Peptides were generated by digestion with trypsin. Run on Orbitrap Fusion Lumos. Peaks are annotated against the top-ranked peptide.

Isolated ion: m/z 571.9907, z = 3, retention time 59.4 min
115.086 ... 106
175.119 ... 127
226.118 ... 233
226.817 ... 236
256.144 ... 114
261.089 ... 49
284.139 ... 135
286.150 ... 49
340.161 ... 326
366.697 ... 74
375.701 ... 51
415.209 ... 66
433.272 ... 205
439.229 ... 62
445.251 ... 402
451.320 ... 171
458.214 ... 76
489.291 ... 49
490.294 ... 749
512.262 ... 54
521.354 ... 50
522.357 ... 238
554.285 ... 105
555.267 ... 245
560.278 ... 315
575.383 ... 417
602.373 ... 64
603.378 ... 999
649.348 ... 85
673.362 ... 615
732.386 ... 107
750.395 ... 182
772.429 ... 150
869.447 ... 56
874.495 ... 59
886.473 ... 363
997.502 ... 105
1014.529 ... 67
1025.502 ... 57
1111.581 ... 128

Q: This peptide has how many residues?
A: Peptide length = 13 residues.

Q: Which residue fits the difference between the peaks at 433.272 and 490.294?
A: Observed difference: 57.022. Matching residue: glycine (G). Residue mass: 57.021.

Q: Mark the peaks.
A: 175.119 y1 +R, 445.251 y4 +AAQ, 560.278 y5 +D, 673.362 y6 +I, 772.429 y7 +V, 886.473 y8 +N, 1014.529 y9 +Q, 1111.581 y10 +P, 433.272 b1 +(tmtpro)-Q, 490.294 b2 +G, 603.378 b3 +I, 286.150 y2-NH3, 869.447 y8-NH3, 997.502 y9-NH3, 575.383 a3, 226.118 internal-PQ, 340.161 internal-PQN, 439.229 internal-PQNV

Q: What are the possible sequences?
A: {"(tmtpro)-QGIPQNVIDAAQR": 0.99}

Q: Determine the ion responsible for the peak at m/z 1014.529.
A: m/z 1014.529: y9, the last 9 residues (QNVIDAAQR), charge 1+.

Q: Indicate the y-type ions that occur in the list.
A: y1, y4, y5, y6, y7, y8, y9 and y10.

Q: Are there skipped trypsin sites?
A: Missed sites: 0.